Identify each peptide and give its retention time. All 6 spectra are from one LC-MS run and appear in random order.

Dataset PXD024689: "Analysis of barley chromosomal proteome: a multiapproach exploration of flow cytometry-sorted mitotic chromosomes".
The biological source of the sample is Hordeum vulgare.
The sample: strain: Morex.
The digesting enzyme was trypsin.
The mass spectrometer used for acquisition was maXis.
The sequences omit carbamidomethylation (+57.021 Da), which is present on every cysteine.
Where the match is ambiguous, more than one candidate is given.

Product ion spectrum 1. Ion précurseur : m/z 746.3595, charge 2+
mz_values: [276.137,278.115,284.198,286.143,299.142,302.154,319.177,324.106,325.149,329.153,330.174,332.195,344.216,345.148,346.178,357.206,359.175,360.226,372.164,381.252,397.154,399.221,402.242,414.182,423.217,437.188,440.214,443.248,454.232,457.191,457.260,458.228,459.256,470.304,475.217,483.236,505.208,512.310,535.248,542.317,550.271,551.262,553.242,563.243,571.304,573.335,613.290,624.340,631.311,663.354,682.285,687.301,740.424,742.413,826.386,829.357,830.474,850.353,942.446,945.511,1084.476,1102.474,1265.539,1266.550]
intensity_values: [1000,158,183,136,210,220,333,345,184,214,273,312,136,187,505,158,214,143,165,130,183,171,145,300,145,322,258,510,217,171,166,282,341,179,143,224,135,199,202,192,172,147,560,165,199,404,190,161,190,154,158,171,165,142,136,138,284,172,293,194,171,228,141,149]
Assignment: IIYCLFEHSFY
Match probability: 99%
Fragment ions: y(2) = 329.15; y(4) = 553.24; y(5) = 682.29; y(6) = 829.36; y(7) = 942.45; y(8) = 1102.47; y(9) = 1265.54; b(4) = 550.27; b(5) = 663.35; y(8)-H2O = 1084.48; y(9) isotope = 1266.55
Retention time: 57.3 min

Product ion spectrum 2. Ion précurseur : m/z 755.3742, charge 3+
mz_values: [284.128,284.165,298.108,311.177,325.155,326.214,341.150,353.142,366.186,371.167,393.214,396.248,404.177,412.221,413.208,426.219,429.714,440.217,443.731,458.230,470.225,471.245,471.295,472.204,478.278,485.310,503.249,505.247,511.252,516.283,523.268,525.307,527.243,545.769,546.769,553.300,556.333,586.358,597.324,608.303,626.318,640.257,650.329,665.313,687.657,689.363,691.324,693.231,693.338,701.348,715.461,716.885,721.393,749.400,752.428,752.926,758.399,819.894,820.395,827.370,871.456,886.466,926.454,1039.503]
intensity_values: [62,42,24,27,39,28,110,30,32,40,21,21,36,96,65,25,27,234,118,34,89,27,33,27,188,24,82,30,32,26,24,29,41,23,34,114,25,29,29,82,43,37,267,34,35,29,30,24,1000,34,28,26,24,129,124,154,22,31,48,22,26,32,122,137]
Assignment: SVPEGGVICNVEHHVGDRGVF
Match probability: 99%
Fragment ions: y(4) = 478.28; y(6) = 650.33; y(7) = 749.40; y(8) = 886.47; y(8)++ = 443.73; y(14)++ = 819.89; y(17)++ = 926.45; y(19)++ = 1039.50; y(19)+++ = 693.34; b(3) = 284.17; b(4) = 413.21; b(5) = 470.23; b(6) = 527.24; b(7) = 626.32; y(9)-H2O++ = 503.25; b(7)-H2O = 608.30; b(8)-H2O = 721.39; int. PEGG = 341.15; int. PEGGV = 440.22; int. PEGGVI = 553.30; y(14)++ isotope = 820.40
Retention time: 46.1 min

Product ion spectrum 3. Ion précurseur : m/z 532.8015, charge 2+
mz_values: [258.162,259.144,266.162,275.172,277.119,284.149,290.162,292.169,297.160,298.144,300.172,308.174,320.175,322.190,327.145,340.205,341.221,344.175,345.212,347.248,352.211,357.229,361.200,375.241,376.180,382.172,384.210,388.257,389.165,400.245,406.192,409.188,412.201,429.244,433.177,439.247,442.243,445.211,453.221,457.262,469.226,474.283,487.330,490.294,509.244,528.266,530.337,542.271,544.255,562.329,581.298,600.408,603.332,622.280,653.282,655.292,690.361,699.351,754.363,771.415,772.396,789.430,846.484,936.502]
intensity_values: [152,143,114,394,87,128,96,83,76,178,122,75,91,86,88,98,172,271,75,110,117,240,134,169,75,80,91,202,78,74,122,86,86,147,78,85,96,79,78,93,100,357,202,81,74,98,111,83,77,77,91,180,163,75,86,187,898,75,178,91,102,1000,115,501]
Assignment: KFVSELWR
Match probability: 99%
Fragment ions: y(2) = 361.20; y(3) = 474.28; y(4) = 603.33; y(5) = 690.36; y(6) = 789.43; y(7) = 936.50; b(3) = 375.24; y(2)-NH3 = 344.18; y(3)-NH3 = 457.26; y(6)-H2O = 771.42; y(6)-NH3 = 772.40; b(2)-H2O = 258.16; b(2)-NH3 = 259.14; b(3)-H2O = 357.23; a(3) = 347.25; int. LW = 300.17
Retention time: 34.2 min

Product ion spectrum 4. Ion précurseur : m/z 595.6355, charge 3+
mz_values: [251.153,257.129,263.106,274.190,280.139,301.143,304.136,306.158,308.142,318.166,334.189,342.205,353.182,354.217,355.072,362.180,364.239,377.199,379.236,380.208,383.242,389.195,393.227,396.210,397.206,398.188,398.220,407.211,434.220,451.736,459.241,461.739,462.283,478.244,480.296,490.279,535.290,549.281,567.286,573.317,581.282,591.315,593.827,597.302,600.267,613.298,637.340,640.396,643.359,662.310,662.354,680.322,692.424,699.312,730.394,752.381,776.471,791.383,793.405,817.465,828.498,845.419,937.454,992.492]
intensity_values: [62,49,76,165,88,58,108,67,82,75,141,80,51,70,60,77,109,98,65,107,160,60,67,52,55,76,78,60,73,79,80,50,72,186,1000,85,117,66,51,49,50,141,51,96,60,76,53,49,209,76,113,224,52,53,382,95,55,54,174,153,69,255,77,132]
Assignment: MATPHAALFDSYPHVK
Match probability: 99%
Fragment ions: y(3) = 383.24; y(4) = 480.30; y(5) = 643.36; y(6) = 730.39; y(7) = 845.42; y(8) = 992.49; b(3) = 304.14; b(7) = 680.32; b(8) = 793.41; b(8)++ = 397.21; y(4)-H2O = 462.28; b(7)-H2O = 662.31; b(9)-H2O++ = 461.74; int. FD = 263.11; int. PHA = 306.16; int. PHV = 334.19; int. HAAL = 393.23; int. YPH = 398.19; int. PHAAL = 490.28
Retention time: 36.5 min

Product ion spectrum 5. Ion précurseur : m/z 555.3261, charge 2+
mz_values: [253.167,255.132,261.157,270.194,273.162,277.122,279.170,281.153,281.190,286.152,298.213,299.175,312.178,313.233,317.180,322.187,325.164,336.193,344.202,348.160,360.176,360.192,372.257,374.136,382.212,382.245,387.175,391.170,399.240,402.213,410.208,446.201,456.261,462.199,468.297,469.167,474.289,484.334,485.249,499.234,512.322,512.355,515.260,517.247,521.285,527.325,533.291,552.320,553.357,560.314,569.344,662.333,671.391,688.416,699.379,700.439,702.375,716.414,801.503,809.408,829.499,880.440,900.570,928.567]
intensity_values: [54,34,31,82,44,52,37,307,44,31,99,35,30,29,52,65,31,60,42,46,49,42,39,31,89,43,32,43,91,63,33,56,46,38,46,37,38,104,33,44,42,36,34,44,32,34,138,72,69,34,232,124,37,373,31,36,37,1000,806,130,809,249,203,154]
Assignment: LREIGFIVY
Match probability: 99%
Fragment ions: y(2) = 281.15; b(2) = 270.19; b(3) = 399.24; b(4) = 512.32; b(5) = 569.34; b(6) = 716.41; b(7) = 829.50; b(8) = 928.57; b(2)-NH3 = 253.17; b(3)-NH3 = 382.21; b(5)-NH3 = 552.32; a(6) = 688.42; a(7) = 801.50; a(8) = 900.57; int. RE = 286.15; int. REIG = 456.26
Retention time: 53.0 min

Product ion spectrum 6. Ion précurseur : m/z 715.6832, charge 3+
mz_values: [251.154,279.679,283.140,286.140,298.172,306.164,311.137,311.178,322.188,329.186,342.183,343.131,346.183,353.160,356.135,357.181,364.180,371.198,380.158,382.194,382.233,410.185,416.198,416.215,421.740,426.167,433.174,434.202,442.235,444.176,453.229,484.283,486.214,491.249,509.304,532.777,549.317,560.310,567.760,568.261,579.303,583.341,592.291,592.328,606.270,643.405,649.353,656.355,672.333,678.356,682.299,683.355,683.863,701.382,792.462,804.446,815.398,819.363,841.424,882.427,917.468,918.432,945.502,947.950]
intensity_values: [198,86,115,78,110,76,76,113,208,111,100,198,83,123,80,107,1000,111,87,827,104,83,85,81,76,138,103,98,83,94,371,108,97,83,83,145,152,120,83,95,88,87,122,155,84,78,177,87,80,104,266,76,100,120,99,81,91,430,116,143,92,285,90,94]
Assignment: HLMPLGPGNFYVHNDMFR
Match probability: 99%
Fragment ions: y(2) = 322.19; y(3) = 453.23; y(4) = 568.26; y(5) = 682.30; y(6) = 819.36; y(6)++ = 410.19; y(7) = 918.43; y(15)++ = 882.43; y(16)++ = 947.95; b(2) = 251.15; b(3) = 382.19; b(5) = 592.33; b(6) = 649.35; b(9) = 917.47; b(10)++ = 532.78; y(9)-NH3++ = 606.27; b(3)-H2O = 364.18; int. PGNF = 416.20
Retention time: 49.9 min